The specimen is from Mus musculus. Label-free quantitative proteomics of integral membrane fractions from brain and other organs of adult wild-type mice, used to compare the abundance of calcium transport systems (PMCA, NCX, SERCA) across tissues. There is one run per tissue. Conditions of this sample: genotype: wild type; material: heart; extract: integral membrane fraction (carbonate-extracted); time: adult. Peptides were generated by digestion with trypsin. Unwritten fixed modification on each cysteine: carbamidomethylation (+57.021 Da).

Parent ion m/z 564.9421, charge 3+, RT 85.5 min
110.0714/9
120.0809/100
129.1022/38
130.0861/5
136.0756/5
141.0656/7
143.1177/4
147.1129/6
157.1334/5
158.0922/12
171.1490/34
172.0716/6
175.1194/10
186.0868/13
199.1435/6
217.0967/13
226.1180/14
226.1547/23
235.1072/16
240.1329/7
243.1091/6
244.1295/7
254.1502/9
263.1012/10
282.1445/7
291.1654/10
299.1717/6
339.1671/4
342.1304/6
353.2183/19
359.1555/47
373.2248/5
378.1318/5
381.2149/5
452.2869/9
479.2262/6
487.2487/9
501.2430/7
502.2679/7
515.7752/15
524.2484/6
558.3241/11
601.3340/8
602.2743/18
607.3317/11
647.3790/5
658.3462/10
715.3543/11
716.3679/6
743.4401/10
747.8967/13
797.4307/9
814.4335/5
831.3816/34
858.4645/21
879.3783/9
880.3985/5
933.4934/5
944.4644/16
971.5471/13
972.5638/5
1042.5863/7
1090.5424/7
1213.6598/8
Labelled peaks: y3+ = 359.16; y4+ = 487.25; y4++ = 244.13; y5+ = 602.27; y6+ = 715.35; y7+ = 814.43; y9+ = 1090.54; y11++ = 658.35; b2+ = 263.10; b3+ = 378.13; b7+ = 879.38; b12++ = 716.37; y3-NH3+ = 342.13; a2+ = 235.11; internal-PKF = 373.22; internal-PKFE = 502.27; internal-PKFEV = 601.33; imm F = 120.08
Sequence: FDDPKFEVIDKPQS(fo), probability 85%
PTMs: formylation on S14
Chemical formula: C77H113N17O26
Cleavages seen: 9 of 13